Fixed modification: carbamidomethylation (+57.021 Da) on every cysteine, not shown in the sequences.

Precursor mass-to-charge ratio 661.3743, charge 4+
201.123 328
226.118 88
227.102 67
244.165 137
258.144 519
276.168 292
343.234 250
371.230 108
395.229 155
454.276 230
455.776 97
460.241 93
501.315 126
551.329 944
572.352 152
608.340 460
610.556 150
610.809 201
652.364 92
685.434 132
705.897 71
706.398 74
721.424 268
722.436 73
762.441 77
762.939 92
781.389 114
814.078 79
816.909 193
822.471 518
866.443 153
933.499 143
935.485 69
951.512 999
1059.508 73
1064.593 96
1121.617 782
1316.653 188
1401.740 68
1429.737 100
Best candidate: (+42.01)-VTDVLLLDVTPLSLGIETLGGVFTK
Conf.: 0.90
Lower-ranked matches: n/a
Mods: acetylation on the N-terminus
Chemical formula: C122H204N26O38
Calculated monoisotopic mass: 2641.4830 Da
Precursor error: -5.6 ppm
Intensity explained: 50%
Measured neutral mass: 2641.468 Da
Order not fixed by the main ion series: V1-L14, G20-V22, F23-K25
Fragment matches: 201.12 = internal VT; 258.14 = internal SLG; 371.23 = internal LSLG; 395.23 = y3; 608.34 = y6; 652.36 = y13-H2O 2+; 721.42 = y7; 822.47 = y8; 933.50 = y9-H2O; 951.51 = y9; 1064.59 = y10; 1121.62 = y11

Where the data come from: Derived from Homo sapiens. Sample details: material: cell lysate tryptic digest; method: 1D RP UHPLC-MS/MS, 90 min gradient. The fragments were produced by HCD.